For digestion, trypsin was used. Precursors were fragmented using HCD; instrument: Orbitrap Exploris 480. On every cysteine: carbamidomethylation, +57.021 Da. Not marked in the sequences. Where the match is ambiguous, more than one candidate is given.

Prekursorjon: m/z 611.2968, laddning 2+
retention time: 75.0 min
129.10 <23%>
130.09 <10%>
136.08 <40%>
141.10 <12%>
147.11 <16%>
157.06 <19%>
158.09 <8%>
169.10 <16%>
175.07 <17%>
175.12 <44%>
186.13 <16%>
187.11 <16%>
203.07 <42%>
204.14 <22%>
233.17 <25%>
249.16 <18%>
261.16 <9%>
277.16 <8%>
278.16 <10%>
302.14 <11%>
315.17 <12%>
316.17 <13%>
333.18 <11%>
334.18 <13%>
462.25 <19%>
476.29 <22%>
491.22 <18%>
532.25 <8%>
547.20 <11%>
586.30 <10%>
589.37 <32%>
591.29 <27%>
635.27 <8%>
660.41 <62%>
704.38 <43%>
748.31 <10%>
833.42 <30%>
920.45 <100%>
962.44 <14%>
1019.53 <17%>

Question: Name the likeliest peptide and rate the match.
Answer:
1. SDVSELETWR - confident

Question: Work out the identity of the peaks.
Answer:
mz,ion
158.09,y1-NH3
169.10,int. VS-H2O
175.07,a2
175.12,y1
187.11,int. VS
203.07,b2
302.14,b3
462.25,y3
591.29,y4
704.38,y5
833.42,y6
920.45,y7
1019.53,y8